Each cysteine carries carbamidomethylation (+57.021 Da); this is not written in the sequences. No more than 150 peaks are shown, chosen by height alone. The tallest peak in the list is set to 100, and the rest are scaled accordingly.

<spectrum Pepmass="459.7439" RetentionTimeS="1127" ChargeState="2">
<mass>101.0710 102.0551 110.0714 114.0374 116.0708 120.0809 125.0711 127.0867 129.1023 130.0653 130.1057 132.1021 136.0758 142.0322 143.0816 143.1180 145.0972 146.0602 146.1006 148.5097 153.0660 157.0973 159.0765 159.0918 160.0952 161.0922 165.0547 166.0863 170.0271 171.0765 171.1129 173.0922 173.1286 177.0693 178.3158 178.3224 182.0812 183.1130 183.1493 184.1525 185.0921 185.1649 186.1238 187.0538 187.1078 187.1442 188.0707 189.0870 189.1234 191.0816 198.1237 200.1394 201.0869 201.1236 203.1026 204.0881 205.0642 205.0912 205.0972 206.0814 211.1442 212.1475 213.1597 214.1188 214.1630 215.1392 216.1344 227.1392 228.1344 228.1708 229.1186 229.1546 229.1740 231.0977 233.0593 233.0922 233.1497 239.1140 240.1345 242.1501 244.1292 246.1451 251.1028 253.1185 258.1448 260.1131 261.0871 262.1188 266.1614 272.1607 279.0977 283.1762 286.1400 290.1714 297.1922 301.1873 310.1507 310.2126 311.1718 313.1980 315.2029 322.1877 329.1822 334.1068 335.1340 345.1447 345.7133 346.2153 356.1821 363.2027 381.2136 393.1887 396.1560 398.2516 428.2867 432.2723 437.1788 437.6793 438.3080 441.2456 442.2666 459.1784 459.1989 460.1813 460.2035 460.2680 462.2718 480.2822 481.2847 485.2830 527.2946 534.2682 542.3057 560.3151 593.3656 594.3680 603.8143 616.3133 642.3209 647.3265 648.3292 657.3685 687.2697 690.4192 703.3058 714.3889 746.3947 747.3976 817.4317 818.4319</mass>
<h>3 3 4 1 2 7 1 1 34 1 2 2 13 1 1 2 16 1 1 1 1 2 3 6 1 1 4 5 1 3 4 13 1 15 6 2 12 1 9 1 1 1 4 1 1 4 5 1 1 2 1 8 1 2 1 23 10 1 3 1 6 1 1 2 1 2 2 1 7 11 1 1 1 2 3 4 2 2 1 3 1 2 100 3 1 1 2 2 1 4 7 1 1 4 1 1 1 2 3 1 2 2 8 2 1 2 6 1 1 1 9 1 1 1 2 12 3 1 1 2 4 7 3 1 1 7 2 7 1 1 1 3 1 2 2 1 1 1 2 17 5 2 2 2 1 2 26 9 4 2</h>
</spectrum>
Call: TAVGRTAGW
Reliability: 0.99
Could also be: -
Modifications: none
Chemical formula: C40H63N13O12
Error: +1.4 ppm
Explained intensity: 20%
Backbone bonds with an ion: 7 of 8
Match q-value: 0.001
Marked peaks: 205.0972 (y(1)); 262.1188 (y(2)); 647.3265 (y(6)); 746.3947 (y(7)); 817.4317 (y(8)); 173.0922 (b(2)); 272.1607 (b(3)); 329.1822 (b(4)); 485.2830 (b(5)); 657.3685 (b(7)); 714.3889 (b(8)); 311.1718 (b(4)-H2O); 145.0972 (a(2)); 301.1873 (a(4)); 159.0918 (imm W); 146.1006 (a(2) iso1); 160.0952 (imm W iso1); 648.3292 (y(6) iso1); 747.3976 (y(7) iso1); 818.4319 (y(8) iso1)

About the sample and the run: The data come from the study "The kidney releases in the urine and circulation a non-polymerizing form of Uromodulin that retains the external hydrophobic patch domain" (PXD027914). Taxonomy: Homo sapiens. The sample: method: Orbitrap Fusion Lumos, chymotrypsin digest, EThcD. The protease here was chymotrypsin. Method used for fragmentation: HCD.